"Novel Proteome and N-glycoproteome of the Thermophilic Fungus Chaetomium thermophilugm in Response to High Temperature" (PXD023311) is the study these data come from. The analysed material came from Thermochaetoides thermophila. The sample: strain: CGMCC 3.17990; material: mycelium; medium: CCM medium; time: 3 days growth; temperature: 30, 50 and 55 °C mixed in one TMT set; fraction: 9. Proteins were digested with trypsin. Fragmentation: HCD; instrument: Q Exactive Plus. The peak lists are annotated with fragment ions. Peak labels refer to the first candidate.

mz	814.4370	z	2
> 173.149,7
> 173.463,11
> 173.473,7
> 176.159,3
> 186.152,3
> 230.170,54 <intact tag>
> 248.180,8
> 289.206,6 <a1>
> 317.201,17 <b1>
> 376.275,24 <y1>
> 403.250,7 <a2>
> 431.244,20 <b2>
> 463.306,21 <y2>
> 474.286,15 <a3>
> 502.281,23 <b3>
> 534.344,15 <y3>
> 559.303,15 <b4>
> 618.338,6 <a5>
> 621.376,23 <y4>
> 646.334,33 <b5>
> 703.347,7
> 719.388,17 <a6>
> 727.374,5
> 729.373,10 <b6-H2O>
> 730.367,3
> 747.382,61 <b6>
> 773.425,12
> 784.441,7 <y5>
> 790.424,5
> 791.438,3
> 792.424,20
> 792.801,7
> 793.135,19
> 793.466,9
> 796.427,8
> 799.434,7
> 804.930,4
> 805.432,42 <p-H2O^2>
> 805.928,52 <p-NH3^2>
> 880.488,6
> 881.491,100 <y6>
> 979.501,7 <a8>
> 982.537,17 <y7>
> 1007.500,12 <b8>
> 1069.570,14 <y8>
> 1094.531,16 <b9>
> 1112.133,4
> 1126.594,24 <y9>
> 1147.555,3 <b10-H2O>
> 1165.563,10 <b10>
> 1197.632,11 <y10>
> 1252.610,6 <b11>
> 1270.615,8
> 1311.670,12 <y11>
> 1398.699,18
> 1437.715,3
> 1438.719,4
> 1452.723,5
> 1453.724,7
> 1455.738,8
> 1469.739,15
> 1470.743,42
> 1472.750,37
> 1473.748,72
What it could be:
  (tmt)-SNAGSTPYSASK(tmt) [very strong, 99%]
PTMs: a TMT 6/10/11-plex tag on the N-terminus and a TMT 6/10/11-plex tag on K12
Precursor mass error: -1.5 ppm
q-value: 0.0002
From protein: Uncharacterized protein (CTHT_0001660, G0RZ45)
Protein positions: 190-201
Protein's organism: Chaetomium thermophilum
Precursor neutral mass: 1626.859 Da
Residues the ladder does not order: none